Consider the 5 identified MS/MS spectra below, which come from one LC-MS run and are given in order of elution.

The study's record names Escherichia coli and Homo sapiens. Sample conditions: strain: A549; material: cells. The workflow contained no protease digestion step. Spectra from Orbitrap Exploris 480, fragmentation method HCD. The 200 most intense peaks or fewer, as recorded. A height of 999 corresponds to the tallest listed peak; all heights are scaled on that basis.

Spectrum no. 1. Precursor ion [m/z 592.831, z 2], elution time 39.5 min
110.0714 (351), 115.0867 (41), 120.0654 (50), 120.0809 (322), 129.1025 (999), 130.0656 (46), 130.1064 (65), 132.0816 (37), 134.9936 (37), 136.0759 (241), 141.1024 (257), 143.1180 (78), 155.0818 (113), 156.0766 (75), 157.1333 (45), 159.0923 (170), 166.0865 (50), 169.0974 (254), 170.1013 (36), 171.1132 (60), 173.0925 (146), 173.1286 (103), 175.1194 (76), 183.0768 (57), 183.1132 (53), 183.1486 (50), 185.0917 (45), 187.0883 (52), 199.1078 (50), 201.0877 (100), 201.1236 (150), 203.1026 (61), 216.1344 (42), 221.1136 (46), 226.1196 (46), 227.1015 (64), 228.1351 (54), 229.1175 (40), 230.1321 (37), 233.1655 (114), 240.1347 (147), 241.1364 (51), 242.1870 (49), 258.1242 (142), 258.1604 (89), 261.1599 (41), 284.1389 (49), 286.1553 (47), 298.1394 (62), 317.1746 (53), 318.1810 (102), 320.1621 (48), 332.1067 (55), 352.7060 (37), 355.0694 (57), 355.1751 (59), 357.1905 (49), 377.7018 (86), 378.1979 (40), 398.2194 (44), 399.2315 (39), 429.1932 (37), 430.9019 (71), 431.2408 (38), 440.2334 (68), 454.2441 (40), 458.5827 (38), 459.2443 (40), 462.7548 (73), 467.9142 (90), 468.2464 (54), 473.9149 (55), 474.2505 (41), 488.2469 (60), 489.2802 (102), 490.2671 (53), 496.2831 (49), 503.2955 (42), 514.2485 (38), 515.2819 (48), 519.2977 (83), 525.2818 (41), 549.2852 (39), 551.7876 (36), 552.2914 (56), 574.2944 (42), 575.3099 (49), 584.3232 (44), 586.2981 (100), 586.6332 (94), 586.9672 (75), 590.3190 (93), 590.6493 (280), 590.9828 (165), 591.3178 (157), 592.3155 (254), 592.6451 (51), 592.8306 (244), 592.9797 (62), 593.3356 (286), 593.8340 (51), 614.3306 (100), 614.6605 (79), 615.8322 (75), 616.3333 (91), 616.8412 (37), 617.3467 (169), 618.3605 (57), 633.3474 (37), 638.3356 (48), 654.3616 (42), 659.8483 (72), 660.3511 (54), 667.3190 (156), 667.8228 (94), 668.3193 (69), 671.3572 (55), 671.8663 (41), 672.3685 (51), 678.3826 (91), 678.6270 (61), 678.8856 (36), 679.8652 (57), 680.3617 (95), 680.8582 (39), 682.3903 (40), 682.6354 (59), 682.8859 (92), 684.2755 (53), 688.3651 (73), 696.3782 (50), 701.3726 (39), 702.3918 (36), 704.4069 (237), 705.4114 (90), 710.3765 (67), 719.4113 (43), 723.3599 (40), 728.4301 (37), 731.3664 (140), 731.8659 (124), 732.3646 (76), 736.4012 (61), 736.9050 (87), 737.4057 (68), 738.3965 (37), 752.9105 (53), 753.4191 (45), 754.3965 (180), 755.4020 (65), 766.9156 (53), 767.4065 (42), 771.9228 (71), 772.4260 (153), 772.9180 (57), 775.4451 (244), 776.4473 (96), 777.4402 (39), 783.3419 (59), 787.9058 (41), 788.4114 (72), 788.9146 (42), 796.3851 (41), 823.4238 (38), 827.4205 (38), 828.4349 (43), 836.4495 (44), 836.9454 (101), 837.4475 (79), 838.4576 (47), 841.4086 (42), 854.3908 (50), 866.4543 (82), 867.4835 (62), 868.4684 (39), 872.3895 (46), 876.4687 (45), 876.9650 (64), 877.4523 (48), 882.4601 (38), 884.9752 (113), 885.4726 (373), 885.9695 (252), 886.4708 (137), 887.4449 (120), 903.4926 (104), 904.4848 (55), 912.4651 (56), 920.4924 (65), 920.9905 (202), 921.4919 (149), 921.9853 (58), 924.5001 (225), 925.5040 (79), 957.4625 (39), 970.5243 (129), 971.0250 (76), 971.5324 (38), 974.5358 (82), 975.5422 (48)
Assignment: FLGLHNVRQT
Confidence: almost certain
Bond coverage: 6 of 9 | Neutral mass: 1183.647 Da | Residues the ladder does not order: H5-N6, V7-Q9
What each peak is: 110.07 immonium H, 120.07 y_1, 120.08 immonium F, 233.17 a_2, 261.16 b_2, 318.18 b_3, 377.70 y_6^2, 454.24 y_8-17^2, 462.75 y_8^2, 503.30 y_4, 519.30 y_9^2, 584.32 precursor-17^2, 592.83 precursor^2, 593.34 precursor^2 isotope, 593.83 precursor^2 2nd isotope, 754.40 y_6, 755.40 y_6 isotope, 867.48 y_7, 924.50 y_8, 925.50 y_8 isotope

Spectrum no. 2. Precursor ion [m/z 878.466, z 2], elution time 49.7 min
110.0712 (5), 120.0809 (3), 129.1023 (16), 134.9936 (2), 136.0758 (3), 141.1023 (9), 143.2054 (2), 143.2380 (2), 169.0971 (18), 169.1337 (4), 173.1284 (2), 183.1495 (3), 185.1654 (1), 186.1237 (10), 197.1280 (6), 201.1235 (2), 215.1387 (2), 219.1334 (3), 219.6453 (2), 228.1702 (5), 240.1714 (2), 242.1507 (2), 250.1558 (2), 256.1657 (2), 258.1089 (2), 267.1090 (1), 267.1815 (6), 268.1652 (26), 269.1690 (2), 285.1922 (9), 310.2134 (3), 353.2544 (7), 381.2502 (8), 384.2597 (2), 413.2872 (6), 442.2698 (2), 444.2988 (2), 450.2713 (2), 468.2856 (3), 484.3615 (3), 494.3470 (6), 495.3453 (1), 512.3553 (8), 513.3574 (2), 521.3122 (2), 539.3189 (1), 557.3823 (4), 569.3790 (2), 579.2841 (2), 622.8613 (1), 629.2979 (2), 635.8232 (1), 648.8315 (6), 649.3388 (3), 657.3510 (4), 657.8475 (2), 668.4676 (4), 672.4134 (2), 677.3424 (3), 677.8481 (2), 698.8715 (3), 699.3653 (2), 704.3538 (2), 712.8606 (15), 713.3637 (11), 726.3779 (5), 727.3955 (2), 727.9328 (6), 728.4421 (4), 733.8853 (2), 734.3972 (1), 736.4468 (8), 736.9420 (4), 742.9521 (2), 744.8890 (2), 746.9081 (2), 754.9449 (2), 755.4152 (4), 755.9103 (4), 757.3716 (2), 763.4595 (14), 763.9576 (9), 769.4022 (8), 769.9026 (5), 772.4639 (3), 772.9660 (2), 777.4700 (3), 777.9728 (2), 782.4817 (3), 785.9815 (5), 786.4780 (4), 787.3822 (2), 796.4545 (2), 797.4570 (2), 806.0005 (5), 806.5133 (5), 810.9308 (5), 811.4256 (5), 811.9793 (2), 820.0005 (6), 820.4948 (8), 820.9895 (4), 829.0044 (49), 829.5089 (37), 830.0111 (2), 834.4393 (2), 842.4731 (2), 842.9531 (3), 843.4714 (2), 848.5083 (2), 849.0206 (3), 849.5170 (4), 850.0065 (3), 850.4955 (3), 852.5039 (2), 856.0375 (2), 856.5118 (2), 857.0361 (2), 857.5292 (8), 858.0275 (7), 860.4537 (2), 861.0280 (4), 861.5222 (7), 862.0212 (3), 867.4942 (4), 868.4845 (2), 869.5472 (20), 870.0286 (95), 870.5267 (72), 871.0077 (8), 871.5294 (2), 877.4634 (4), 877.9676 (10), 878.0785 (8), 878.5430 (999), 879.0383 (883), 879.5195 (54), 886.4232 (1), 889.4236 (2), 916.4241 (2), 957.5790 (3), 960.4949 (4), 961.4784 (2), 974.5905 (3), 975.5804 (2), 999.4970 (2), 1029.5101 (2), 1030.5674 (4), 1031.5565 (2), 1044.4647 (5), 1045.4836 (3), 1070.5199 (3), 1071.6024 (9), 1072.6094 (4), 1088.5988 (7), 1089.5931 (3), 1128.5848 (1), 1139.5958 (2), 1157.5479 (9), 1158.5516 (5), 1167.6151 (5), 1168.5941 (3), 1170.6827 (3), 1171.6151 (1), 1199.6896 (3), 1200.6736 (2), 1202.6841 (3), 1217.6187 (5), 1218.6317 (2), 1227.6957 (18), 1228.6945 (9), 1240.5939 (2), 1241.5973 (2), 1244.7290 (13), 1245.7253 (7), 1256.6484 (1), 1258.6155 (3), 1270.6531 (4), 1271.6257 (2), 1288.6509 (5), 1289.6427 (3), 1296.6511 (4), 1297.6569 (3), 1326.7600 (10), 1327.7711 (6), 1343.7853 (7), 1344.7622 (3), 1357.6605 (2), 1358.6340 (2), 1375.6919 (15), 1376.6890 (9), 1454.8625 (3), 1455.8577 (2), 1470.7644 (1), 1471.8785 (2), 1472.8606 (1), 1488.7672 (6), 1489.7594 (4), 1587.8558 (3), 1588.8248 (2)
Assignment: APVISAEKAYHEQLTV
Confidence: almost certain
Bond coverage: 13 of 15 | Neutral mass: 1754.917 Da | Residues the ladder does not order: E7-K8, T15-V16
What each peak is: 110.07 immonium H, 136.08 immonium Y, 141.10 a_2, 169.10 b_2, 201.12 y_2-18, 219.13 y_2, 240.17 a_3, 250.16 b_3-18, 268.17 b_3, 269.17 b_3 isotope, 310.21 int(PVI), 353.25 a_4, 381.25 b_4, 442.27 y_4-18, 450.27 b_5-18, 468.29 b_5, 521.31 b_6-18, 539.32 b_6, 635.82 y_11-18^2, 648.83 b_12^2, 649.34 b_12^2 isotope, 704.35 b_13-17^2, 712.86 b_13^2, 713.36 b_13^2 isotope, 726.38 y_6, 744.89 y_13^2, 769.40 b_14^2, 769.90 b_14^2 isotope, 796.45 b_8, 797.46 b_8 isotope, 810.93 b_15-18^2, 811.43 b_15-18^2 isotope, 834.44 y_15-17^2, 842.95 y_15^2, 867.49 b_9, 1030.57 b_10, 1167.62 b_11, 1217.62 y_10, 1218.63 y_10 isotope, 1270.65 y_11-18, 1271.63 y_11-17, 1288.65 y_11, 1296.65 b_12, 1297.66 b_12 isotope, 1357.66 y_12-18, 1375.69 y_12, 1376.69 y_12 isotope, 1470.76 y_13-18, 1488.77 y_13, 1489.76 y_13 isotope, 1587.86 y_14
Likely co-fragmented peptide: GKVKVGVNGFGRIGRLV, charge 2, m/z 878.54; its peaks: 186.12 b_2, 285.19 b_3, 413.29 b_4, 512.36 b_5, 569.38 b_6, 974.59 y_9, 1244.73 y_12, 1343.79 y_13, 1471.88 y_14

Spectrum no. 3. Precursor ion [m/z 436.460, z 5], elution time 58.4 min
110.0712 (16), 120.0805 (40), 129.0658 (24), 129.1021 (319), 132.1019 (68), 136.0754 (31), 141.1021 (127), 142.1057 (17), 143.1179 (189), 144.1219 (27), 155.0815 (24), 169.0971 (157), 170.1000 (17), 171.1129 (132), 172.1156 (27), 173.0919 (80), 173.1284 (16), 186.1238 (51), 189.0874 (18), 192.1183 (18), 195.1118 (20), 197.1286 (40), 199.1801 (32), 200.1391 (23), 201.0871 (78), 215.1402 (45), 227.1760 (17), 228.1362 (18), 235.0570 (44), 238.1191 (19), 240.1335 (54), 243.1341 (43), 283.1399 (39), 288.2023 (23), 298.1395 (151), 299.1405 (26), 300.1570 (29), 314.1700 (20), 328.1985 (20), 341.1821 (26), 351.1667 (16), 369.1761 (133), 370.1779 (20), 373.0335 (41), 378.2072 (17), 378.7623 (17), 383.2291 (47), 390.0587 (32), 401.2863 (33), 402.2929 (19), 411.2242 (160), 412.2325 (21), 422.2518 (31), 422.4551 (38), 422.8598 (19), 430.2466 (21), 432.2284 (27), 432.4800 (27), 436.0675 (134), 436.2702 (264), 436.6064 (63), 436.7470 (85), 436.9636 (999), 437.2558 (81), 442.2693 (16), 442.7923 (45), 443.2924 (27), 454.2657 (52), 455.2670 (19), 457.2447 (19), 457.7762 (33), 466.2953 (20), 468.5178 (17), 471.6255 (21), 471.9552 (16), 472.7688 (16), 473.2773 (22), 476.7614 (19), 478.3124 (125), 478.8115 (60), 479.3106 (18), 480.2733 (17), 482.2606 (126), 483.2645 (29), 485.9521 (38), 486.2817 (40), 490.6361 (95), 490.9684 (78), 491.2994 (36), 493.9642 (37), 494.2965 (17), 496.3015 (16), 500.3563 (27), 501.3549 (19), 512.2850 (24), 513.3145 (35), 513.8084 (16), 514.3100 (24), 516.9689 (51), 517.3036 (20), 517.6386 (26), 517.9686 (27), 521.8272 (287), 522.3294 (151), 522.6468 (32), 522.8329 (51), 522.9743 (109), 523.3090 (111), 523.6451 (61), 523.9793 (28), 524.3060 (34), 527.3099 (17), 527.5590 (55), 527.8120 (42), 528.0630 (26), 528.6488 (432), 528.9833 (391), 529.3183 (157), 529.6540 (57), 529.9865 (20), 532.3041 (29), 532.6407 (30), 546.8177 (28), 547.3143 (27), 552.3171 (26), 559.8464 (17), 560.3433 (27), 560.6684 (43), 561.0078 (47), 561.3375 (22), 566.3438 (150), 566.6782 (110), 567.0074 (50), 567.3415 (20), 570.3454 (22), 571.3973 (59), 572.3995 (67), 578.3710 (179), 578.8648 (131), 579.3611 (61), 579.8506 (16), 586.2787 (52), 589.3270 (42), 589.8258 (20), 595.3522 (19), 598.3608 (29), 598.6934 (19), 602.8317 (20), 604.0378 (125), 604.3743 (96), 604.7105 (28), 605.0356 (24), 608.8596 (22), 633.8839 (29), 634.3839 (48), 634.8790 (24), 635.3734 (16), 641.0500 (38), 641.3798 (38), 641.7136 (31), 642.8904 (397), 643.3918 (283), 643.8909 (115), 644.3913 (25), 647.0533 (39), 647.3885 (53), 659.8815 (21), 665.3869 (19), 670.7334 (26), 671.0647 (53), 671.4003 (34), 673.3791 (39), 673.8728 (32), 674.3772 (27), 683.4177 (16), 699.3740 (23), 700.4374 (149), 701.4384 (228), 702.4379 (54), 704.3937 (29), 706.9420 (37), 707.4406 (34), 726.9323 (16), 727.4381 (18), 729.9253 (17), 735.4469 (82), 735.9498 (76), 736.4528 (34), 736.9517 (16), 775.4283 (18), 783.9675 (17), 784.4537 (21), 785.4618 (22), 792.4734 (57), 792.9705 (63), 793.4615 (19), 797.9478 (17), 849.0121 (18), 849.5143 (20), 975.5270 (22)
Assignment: APAEILNGKEISAQIRARLK
Confidence: almost certain
Bond coverage: 14 of 19 | Neutral mass: 2177.264 Da | Residues the ladder does not order: I15-K20
What each peak is: 129.10 y_1-18, 141.10 a_2, 142.11 a_2 isotope, 169.10 b_2, 170.10 b_2 isotope, 173.09 int(AE-28), 186.12 int(GK), 199.18 int(IL-28), 200.14 y_3-17^2, 201.09 int(AE), 215.14 int(EI-28), 227.18 int(IL), 228.14 int(LN), 240.13 b_3, 243.13 int(EI), 298.14 int(PAE), 299.14 int(PAE) isotope, 314.17 int(AEI), 341.18 a_4, 351.17 b_4-18, 369.18 b_4, 370.18 b_4 isotope, 378.76 y_6^2, 411.22 int(PAEI), 422.25 y_19^5, 422.46 y_19^5 isotope, 442.79 y_7^2, 443.29 y_7^2 isotope, 454.27 a_5, 455.27 a_5 isotope, 471.63 y_12^3, 471.96 y_12^3 isotope, 478.31 y_8^2, 478.81 y_8^2 isotope, 479.31 y_8^2 2nd isotope, 482.26 b_5, 483.26 b_5 isotope, 490.64 y_13^3, 490.97 y_13^3 isotope, 491.30 y_13^3 2nd isotope, 513.31 y_9-17^2, 521.83 y_9^2, 522.33 y_9^2 isotope, 522.83 y_9^2 2nd isotope, 524.31 int(PAEIL), 528.65 y_14^3, 528.98 y_14^3 isotope, 529.32 y_14^3 2nd isotope, 529.65 y_14^3 3rd isotope, 566.34 y_15^3, 566.68 y_15^3 isotope, 567.01 y_15^3 2nd isotope, 567.34 y_15^3 3rd isotope, 578.37 y_10^2, 595.35 b_6, 604.04 y_16^3, 604.37 y_16^3 isotope, 604.71 y_16^3 2nd isotope, 633.88 y_11-18^2, 634.38 y_11-17^2, 642.89 y_11^2, 643.39 y_11^2 isotope, 643.89 y_11^2 2nd isotope, 644.39 y_11^2 3rd isotope, 647.05 y_17^3, 647.39 y_17^3 isotope, 670.73 y_18^3, 671.06 y_18^3 isotope, 671.40 y_18^3 2nd isotope, 706.94 y_12^2, 707.44 y_12^2 isotope, 726.93 y_13-17^2, 727.44 y_13-17^2 isotope, 735.45 y_13^2, 735.95 y_13^2 isotope, 736.45 y_13^2 2nd isotope, 736.95 y_13^2 3rd isotope, 792.47 y_14^2, 792.97 y_14^2 isotope, 849.01 y_15^2, 849.51 y_15^2 isotope

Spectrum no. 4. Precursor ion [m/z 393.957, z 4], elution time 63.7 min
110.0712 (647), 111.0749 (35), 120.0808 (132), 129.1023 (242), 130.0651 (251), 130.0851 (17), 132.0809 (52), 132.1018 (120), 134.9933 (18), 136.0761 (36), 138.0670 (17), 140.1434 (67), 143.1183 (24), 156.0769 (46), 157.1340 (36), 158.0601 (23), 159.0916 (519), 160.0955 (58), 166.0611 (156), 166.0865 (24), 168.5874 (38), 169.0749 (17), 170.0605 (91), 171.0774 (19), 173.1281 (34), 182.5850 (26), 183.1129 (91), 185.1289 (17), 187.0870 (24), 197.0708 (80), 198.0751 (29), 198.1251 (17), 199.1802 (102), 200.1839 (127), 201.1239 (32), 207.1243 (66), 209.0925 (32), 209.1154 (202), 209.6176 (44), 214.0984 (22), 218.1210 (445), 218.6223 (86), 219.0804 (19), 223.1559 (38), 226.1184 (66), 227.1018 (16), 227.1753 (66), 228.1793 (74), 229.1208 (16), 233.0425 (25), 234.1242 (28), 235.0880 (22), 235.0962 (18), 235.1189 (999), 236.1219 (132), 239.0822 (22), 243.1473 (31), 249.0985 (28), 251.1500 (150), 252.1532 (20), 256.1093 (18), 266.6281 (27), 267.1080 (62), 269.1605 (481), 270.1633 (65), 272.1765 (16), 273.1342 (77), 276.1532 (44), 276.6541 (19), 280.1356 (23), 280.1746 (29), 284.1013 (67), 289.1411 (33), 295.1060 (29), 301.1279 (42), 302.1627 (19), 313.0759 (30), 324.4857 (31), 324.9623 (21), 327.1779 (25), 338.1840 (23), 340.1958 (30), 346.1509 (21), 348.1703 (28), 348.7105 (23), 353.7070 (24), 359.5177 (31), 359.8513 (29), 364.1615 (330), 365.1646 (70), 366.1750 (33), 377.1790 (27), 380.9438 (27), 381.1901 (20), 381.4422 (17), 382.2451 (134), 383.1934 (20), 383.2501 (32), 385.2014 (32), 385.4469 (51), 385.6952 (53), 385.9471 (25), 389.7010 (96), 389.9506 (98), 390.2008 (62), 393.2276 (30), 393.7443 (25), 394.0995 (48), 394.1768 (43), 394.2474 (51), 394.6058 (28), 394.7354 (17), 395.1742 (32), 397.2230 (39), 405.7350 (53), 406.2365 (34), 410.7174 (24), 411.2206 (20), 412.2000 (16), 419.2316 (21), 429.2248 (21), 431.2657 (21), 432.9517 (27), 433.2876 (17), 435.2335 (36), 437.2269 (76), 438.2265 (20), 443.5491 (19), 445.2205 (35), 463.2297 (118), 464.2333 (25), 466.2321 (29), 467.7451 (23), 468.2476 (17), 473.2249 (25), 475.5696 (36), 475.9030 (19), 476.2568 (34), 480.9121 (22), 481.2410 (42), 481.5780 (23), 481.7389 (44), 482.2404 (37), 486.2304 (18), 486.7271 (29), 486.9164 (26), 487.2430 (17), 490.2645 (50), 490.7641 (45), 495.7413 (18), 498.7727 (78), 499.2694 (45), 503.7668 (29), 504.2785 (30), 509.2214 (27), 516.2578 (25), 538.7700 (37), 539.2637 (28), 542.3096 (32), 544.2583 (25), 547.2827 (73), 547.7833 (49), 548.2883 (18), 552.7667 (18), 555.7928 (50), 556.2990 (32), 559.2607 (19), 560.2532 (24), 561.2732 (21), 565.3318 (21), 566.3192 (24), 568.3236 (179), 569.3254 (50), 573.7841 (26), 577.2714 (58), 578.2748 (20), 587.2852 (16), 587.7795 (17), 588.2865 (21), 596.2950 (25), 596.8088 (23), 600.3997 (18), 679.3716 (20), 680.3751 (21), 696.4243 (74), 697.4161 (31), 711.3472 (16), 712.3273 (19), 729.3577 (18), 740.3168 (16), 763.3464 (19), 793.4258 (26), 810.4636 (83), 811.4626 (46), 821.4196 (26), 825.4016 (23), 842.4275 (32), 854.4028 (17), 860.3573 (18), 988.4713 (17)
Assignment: PHEVNWNKWIHL
Confidence: almost certain
Bond coverage: 10 of 11 | Neutral mass: 1571.799 Da | Residues the ladder does not order: P1-H2
What each peak is: 110.07 immonium H, 111.07 immonium H isotope, 132.10 y_1, 159.09 immonium W, 160.10 immonium W isotope, 182.59 b_3^2, 207.12 a_2, 235.12 b_2, 236.12 b_2 isotope, 243.15 int(NK), 249.10 int(HE-18), 251.15 y_2-18, 252.15 y_2-18 isotope, 267.11 int(HE), 269.16 y_2, 270.16 y_2 isotope, 273.13 int(NW-28), 280.14 b_5-18^2, 289.14 b_5^2, 301.13 int(NW), 340.20 y_5-17^2, 346.15 b_3-18, 348.71 y_5^2, 364.16 b_3, 365.16 b_3 isotope, 366.18 int(HEV), 382.25 y_3, 383.25 y_3 isotope, 389.70 precursor-17^4, 389.95 precursor-17^4 isotope, 390.20 precursor-17^4 2nd isotope, 397.22 y_6-17^2, 405.74 y_6^2, 406.24 y_6^2 isotope, 429.22 int(WNK), 435.23 a_4, 437.23 int(WIH), 438.23 int(WIH) isotope, 445.22 b_4-18, 463.23 b_4, 464.23 b_4 isotope, 481.24 b_11^3, 481.58 b_11^3 isotope, 490.26 y_7-17^2, 490.76 y_7-17^2 isotope, 498.77 y_7^2, 542.31 int(NKWI), 547.28 y_8-17^2, 547.78 y_8-17^2 isotope, 548.29 y_8-17^2 2nd isotope, 555.79 y_8^2, 556.30 y_8^2 isotope, 559.26 b_5-18, 560.25 b_5-17, 568.32 y_4, 569.33 y_4 isotope, 577.27 b_5, 578.27 b_5 isotope, 587.29 b_9-18^2, 587.78 b_9-17^2, 588.29 b_9-17^2 isotope, 596.30 b_9^2, 596.81 y_9-17^2, 696.42 y_5, 763.35 b_6, 793.43 y_6-17, 810.46 y_6, 811.46 y_6 isotope, 860.36 b_7-17, 988.47 b_8-17

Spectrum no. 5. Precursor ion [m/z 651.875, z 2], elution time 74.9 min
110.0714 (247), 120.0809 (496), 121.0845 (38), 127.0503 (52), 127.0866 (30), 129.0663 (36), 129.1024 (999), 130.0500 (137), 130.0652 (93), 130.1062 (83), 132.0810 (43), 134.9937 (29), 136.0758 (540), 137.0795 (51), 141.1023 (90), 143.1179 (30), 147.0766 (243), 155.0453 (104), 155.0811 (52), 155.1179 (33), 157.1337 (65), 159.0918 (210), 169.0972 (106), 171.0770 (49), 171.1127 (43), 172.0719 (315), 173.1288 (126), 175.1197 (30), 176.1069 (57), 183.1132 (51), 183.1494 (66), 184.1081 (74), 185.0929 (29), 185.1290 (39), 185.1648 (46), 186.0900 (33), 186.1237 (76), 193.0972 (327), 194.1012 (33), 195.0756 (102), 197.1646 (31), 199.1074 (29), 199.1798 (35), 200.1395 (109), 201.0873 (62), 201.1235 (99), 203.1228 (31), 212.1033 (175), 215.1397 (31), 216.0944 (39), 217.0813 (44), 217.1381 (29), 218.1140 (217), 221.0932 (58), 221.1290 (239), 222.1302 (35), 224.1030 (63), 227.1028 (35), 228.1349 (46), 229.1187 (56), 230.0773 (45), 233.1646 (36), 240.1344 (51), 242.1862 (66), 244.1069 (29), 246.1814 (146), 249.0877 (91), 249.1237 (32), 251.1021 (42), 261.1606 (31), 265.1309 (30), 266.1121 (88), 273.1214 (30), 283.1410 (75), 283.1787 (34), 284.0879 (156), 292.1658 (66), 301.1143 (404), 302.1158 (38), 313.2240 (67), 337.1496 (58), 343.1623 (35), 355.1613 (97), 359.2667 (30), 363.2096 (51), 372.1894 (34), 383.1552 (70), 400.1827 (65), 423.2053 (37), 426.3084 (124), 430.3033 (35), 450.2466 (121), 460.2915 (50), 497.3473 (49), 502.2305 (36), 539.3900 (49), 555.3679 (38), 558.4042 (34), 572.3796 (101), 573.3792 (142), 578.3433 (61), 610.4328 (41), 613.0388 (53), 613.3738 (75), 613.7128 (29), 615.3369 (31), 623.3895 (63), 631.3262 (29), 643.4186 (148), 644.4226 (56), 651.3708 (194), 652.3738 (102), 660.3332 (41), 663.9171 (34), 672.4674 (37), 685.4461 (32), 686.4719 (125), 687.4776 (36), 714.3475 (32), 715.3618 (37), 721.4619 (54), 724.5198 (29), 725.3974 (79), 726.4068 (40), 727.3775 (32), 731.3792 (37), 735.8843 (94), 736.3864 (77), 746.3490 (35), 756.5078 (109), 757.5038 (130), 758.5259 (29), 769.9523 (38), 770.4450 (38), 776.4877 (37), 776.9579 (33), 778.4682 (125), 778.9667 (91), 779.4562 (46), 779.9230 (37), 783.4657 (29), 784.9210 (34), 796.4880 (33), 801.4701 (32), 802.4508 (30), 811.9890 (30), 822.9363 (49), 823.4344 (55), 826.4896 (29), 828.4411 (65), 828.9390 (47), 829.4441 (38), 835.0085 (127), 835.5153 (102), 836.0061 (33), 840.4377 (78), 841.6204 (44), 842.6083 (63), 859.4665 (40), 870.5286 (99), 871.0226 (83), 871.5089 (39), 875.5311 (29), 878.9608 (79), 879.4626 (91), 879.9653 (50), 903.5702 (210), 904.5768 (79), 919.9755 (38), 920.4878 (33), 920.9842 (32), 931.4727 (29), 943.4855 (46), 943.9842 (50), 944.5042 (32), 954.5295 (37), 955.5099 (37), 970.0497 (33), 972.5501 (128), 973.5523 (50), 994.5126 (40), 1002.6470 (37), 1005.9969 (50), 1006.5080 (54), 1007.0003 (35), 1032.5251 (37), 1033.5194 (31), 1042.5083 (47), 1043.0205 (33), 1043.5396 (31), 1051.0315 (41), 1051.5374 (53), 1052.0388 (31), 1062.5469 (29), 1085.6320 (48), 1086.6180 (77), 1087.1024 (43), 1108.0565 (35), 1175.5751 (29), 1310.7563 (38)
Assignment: GNEVFLAKLIAQ
Confidence: almost certain
Bond coverage: 10 of 11 | Neutral mass: 1301.735 Da | Residues the ladder does not order: G1-N2
What each peak is: 120.08 immonium F, 121.08 immonium F isotope, 129.07 y_1-18, 130.05 y_1-17, 147.08 y_1, 155.05 b_2-17, 172.07 b_2, 201.09 y_2-17, 218.11 y_2, 273.12 a_3, 284.09 b_3-17, 301.11 b_3, 302.12 b_3 isotope, 313.22 int(LAK), 343.16 int(NEV), 372.19 a_4, 383.16 b_4-17, 400.18 b_4, 426.31 int(LAKL), 460.29 int(FLAK), 572.38 y_5, 643.42 y_6, 644.42 y_6 isotope, 660.33 b_6, 714.35 b_7-17, 731.38 b_7, 756.51 y_7, 859.47 b_8, 903.57 y_8, 904.58 y_8 isotope, 954.53 b_9-18, 972.55 b_9, 973.55 b_9 isotope, 1002.65 y_9, 1085.63 b_10